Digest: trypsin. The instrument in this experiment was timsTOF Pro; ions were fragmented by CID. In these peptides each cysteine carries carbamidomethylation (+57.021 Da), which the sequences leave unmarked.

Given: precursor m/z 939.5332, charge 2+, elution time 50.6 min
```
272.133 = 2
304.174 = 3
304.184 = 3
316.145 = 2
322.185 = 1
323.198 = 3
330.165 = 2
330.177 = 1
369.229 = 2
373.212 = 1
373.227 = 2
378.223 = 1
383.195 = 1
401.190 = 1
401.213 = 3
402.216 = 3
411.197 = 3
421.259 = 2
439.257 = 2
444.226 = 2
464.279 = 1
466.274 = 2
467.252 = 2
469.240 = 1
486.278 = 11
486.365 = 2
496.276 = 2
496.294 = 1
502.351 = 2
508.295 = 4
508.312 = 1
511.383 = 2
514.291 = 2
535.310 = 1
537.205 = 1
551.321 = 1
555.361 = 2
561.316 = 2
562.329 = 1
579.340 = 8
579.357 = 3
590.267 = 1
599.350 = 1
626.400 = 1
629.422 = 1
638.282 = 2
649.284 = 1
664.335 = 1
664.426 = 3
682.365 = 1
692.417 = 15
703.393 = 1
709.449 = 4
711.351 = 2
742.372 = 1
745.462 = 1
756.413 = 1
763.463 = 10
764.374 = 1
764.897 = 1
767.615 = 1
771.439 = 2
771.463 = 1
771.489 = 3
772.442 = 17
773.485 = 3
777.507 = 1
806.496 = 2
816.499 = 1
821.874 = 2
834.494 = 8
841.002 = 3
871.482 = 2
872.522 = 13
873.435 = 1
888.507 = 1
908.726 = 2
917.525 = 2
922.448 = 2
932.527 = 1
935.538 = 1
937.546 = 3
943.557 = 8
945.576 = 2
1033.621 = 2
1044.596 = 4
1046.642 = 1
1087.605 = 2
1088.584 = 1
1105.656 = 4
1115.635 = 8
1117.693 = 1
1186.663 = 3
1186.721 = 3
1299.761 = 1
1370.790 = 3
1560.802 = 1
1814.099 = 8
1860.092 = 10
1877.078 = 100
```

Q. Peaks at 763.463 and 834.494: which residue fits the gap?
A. The residue matching the gap of 71.031 is alanine (A), residue mass 71.037.

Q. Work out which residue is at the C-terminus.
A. Arginine, written R.

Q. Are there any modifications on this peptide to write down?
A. Yes, it has oxidation on M17.

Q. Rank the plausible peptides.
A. {"HAIVSAIAATAVPALVM[Oxidation]AR": "99%"}

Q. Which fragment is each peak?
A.
b3-H2O: 304.174
b3: 322.185
b4: 421.259
b5: 508.295
y10-NH3++: 514.291
b6-H2O: 561.316
b6: 579.340
a7: 664.426
b7: 692.417
y7-NH3: 756.413
b8: 763.463
a9: 806.496
b9: 834.494
y8: 872.522
b10-H2O: 917.525
b10: 935.538
y9: 943.557
y10: 1044.596
b12: 1105.656
y11: 1115.635
y12: 1186.663
y13: 1299.761
y14: 1370.790